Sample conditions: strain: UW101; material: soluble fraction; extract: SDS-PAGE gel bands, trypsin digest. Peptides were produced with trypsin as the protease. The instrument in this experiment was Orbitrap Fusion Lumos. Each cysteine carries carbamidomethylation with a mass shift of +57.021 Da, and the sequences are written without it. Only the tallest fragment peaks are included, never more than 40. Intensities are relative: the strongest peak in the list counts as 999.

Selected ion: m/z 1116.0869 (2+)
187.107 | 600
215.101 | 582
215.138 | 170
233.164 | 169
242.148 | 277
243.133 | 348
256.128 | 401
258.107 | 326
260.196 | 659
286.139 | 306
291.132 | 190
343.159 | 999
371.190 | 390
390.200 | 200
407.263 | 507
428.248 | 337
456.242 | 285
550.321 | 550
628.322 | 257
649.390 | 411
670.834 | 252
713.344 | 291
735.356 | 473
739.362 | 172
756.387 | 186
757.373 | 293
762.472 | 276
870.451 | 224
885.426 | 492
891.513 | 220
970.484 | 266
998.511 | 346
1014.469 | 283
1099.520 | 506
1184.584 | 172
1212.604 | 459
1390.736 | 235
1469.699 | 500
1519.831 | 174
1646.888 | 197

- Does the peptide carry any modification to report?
  Affirmative: methylation on E17.

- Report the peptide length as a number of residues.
  Residue count: 20.

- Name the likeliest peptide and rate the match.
  DVAGLEGAKEEIQEIVE[Methyl]FLK, very likely, 90%

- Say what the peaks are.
  b4 343.159, y2 260.196, a2 187.107, b2 215.101, y4 550.321, y3 407.263, b11 1099.520, b14 1469.699, b14++ 735.356, b12 1212.604, y5 649.390, int EIQ 371.190, int LE 243.133, a5 428.248, int QE 258.107, b3 286.139, b8 713.344, b5 456.242, int IQ 242.148, y6 762.472, b10 970.484, b13++ 670.834, y11 1390.736, y7 891.513, int VE[Methyl]F 390.200, y14 1646.888, int E[Methyl]F 291.132, int LE-CO 215.138

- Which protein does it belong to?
  ATP-dependent zinc metalloprotease FtsH (ftsH, A5FGN4), residues 193 to 212.

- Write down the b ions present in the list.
  b2, b3, b4, b5, b8, b10, b11, b12, b13 and b14.

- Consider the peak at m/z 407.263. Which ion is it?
  m/z 407.263 is assigned as y3, that is, the last 3 residues (FLK), charge 1+.